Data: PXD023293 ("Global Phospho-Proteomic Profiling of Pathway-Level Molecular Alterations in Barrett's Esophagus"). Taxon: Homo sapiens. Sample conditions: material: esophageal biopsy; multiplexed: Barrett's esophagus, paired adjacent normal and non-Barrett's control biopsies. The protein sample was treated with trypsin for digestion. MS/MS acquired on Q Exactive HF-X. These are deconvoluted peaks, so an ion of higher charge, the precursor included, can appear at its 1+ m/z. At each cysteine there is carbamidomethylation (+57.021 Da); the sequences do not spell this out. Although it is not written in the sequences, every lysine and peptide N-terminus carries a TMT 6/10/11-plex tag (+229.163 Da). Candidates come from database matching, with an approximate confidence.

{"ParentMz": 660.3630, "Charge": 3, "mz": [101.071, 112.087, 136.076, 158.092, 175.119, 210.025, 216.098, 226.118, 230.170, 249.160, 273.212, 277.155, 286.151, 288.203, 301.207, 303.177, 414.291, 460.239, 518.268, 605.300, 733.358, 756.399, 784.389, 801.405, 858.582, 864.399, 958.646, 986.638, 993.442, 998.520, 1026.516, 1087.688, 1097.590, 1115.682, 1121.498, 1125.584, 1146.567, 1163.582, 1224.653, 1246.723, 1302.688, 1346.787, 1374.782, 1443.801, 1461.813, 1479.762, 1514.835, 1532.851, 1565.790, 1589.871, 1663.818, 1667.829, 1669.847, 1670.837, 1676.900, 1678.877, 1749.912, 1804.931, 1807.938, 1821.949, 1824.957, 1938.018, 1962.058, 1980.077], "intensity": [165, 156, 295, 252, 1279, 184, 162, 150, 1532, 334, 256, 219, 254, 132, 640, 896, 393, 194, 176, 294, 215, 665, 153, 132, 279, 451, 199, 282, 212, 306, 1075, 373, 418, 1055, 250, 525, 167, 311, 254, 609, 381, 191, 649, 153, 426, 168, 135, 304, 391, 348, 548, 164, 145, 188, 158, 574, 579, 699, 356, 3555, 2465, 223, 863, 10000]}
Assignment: ALSKQEMQSAGSQR
Estimated confidence: secure
Next best: none found
PTMs: only the fixed ones
Calculated mass: 1978.0672 Da
Explained intensity: 35%
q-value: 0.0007
Protein's organism: Homo sapiens
Neutral mass: 1978.067 Da
Order taken from the database: S3-K4
Assignments: 101.071 = immonium Q, 112.087 = immonium R-NH3, 158.092 = y1-NH3, 175.119 = y1, 216.098 = internal SAG, 230.170 = cleaved tag, 273.212 = a1, 286.151 = y2-NH3, 301.207 = b1, 303.177 = y2, 414.291 = b2, 518.268 = y5, 605.300 = y6, 733.358 = y7, 858.582 = b4, 864.399 = y8, 958.646 = a5, 986.638 = b5, 993.442 = y9, 1087.688 = a6, 1115.682 = b6, 1121.498 = y10, 1246.723 = b7, 1346.787 = a8, 1374.782 = b8, 1443.801 = b9-H2O, 1461.813 = b9, 1514.835 = b10-H2O, 1532.851 = b10, 1565.790 = y12, 1589.871 = b11, 1676.900 = b12, 1678.877 = y13